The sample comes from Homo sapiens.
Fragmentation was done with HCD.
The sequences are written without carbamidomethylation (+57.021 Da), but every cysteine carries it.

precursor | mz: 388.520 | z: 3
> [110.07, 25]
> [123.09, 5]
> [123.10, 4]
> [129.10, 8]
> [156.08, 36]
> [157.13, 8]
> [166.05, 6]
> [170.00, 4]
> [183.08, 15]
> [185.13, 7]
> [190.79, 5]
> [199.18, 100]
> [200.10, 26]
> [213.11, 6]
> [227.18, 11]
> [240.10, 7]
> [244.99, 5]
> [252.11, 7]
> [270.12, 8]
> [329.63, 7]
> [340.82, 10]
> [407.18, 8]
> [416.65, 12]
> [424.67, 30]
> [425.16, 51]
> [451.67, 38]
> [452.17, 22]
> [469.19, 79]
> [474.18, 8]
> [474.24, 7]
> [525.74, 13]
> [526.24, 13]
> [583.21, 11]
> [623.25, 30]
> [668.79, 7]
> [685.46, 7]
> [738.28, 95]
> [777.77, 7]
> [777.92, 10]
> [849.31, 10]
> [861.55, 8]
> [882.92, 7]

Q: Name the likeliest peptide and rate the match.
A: LLAQDSEHNH [very strong, 99%]

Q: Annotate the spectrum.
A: 110.07 = immonium H | 156.08 = y1 | 157.13 = internal-LA-CO | 185.13 = internal-LA | 199.18 = a2 | 200.10 = internal-AQ | 227.18 = b2 | 252.11 = y2-H2O | 270.12 = y2 | 407.18 = y3 | 424.67 = y7-H2O++ | 425.16 = y7-NH3++ | 469.19 = y8++ | 525.74 = y9++ | 526.24 = y9++ iso1 | 623.25 = y5 | 738.28 = y6 | 849.31 = y7-NH3

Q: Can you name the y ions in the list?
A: y1, y2, y3, y5, y6, y8 and y9.